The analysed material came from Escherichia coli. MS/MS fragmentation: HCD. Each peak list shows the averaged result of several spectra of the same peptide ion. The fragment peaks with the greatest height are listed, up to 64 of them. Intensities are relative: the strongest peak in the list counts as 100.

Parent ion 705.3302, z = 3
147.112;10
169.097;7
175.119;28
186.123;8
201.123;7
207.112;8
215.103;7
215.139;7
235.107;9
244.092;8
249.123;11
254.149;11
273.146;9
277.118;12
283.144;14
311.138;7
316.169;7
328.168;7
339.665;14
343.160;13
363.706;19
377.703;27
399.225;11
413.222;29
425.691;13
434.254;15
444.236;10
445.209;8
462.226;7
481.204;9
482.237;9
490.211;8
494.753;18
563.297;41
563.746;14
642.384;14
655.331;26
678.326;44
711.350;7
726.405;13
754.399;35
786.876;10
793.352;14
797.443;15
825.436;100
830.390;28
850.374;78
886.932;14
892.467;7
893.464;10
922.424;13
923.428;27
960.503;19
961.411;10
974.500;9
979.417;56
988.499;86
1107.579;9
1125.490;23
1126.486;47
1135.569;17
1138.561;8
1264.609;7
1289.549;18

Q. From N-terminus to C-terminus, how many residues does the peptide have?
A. A total of 17 residues.

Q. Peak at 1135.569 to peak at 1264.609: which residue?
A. The peaks are 129.040 apart, matching glutamate (E) with residue mass 129.043.

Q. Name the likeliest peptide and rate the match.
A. TWRPNVAYFEGDN(+0.98)EMKR
Probability correct: 0.99

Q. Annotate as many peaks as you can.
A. 175.119 y1; 207.112 AY-CO internal; 235.107 AY internal; 249.123 FE-CO internal; 273.146 y4-H2O^2+; 277.118 FE internal; 283.144 YF-CO internal; 311.138 YF internal; 328.168 b5^2+; 339.665 y5^2+; 377.703 b6^2+; 413.222 b7^2+; 425.691 y7^2+; 434.254 y3; 444.236 b3; 481.204 y8-H2O^2+; 490.211 y8^2+; 494.753 b8^2+; 563.297 y4; 563.746 y9^2+; 655.331 b5; 678.326 y5; 726.405 a6; 754.399 b6; 793.352 y6; 797.443 a7; 825.436 b7; 850.374 y7; 960.503 a8; 961.411 y8-H2O; 979.417 y8; 988.499 b8; 1107.579 a9; 1126.486 y9; 1135.569 b9; 1264.609 b10; 1289.549 y10

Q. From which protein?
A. Aspartate 1-decarboxylase (panD, P0A790), residues 100 to 116.

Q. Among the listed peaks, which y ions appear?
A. y1, y3, y4, y5, y6, y7, y8, y9 and y10.

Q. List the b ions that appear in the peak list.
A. b3, b5, b6, b7, b8, b9 and b10.